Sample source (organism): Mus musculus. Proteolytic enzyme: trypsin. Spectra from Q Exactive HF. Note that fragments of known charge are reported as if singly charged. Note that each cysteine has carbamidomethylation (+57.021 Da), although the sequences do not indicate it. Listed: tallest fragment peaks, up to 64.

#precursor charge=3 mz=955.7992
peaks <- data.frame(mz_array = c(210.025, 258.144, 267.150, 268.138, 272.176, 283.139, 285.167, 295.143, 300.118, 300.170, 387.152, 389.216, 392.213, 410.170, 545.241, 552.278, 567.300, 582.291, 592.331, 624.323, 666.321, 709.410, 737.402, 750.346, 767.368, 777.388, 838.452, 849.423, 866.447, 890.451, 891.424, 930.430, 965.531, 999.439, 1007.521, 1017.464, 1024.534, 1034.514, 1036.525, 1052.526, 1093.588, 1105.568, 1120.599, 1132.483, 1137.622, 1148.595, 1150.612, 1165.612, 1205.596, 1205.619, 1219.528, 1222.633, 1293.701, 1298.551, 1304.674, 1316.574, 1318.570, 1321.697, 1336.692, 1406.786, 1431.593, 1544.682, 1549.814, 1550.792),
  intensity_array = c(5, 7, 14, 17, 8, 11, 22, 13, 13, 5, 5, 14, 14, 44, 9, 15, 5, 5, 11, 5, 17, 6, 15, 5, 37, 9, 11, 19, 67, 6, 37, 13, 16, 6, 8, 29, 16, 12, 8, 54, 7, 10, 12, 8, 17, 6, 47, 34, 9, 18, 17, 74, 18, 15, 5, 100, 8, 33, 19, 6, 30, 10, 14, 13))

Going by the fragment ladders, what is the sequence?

The precursor m/z of 955.7992 at charge 3+ translates to a neutral mass of 2864.376 Da.

y series, read from the C-terminus, beginning at water plus a proton (19.018):
y(n) 389.216: +370.198 = an open gap
y(n) 552.278: +163.062 = Y
y(n) 666.321: +114.043 = N
y(n) 767.368: +101.047 = T
y(n) 930.430: +163.062 = Y
y(n) 1017.464: +87.034 = S
y(n) 1132.483: +115.019 = D
y(n) 1219.528: +87.045 = S
y(n) 1316.574: +97.046 = P
y(n) 1431.593: +115.019 = D
y(n) 1544.682: +113.089 = L/I
From the last y ion to the intact peptide (MH+): 1320.70 = an open gap

b ladder, starting at 1.007 for a proton, read from the N-terminus:
b2 285.167: +284.160 = tentatively Q + R, order unknown
b(n) 567.300: +282.133 = an open gap
b(n) 624.323: +57.023 = G
b(n) 737.402: +113.079 = L/I
b(n) 866.447: +129.045 = E
b(n) 1052.526: +186.079 = W
b(n) 1165.612: +113.086 = L/I
b(n) 1222.633: +57.021 = G
b(n) 1321.697: +99.064 = V
b(n) 1549.814: +228.117 = tentatively D + L/I, or E + V, order unknown

What the steps support is [gap 284.160][gap 282.133]GLEWLGVLDPSDSYTNY[gap 370.198]; they leave the rest open. L = Leu or Ile.

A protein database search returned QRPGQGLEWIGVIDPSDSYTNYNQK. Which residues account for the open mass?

284.160: QR, 284.160 by calculation
282.133: PGQ, 282.133 by calculation
370.198: NQK, 370.196 by calculation
Whole peptide: calculated 2864.373 Da, measured 2864.376.

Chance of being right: 99%
Annotated peaks: {"1316.57": "y11", "1222.63": "b11", "866.45": "b8", "1052.53": "b9", "767.37": "y6", "1165.61": "b10", "1321.70": "b12", "1431.59": "y12", "1017.46": "y8", "285.17": "b2", "849.42": "b8-NH3", "1293.70": "a12", "666.32": "y5", "1219.53": "y10", "268.14": "b2-NH3", "1137.62": "a10", "1024.53": "a9", "737.40": "b7", "552.28": "y4", "1549.81": "b14", "389.22": "y3", "930.43": "y7", "300.12": "internal-DPS", "1034.51": "b9-H2O", "283.14": "internal-PGQ", "838.45": "a8", "1544.68": "y13", "1205.60": "b11-NH3", "272.18": "internal-WI-CO", "1132.48": "y9", "258.14": "y2-NH3", "709.41": "a7", "1148.60": "b10-NH3", "387.15": "internal-PSDS", "624.32": "b6", "582.29": "internal-PGQGLE", "300.17": "internal-WI", "567.30": "b5", "750.35": "y6-NH3", "1304.67": "b12-NH3"}